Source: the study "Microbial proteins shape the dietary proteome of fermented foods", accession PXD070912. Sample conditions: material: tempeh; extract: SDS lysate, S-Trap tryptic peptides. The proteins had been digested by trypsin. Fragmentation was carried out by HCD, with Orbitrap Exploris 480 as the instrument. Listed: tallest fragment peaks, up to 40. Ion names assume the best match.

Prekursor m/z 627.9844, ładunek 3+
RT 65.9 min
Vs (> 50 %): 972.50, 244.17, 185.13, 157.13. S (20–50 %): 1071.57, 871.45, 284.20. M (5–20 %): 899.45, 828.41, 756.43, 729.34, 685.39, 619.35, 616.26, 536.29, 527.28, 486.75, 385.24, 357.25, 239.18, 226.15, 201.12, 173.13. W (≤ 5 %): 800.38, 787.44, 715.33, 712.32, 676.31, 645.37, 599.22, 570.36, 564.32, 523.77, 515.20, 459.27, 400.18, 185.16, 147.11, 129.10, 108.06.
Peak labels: 459.27 [y5]; 645.37 [y7]; 787.44 [y9]
Best candidate: NNPDATATPGGVAASVAAAAR (prob. 60%)
Measured neutral mass: 1880.931 Da
Probably mixed in: ALVTDADNVIPK (2+, m/z 628.35): 147.11 [y1]; 185.13 [b2]; 244.17 [y2]; 284.20 [b3]; 357.25 [y3]; 385.24 [b4]; 570.36 [y5]; 685.39 [y6]; 756.43 [y7]; 800.38 [b8]; 871.45 [y8]; 899.45 [b9]; 972.50 [y9]; 1071.57 [y10]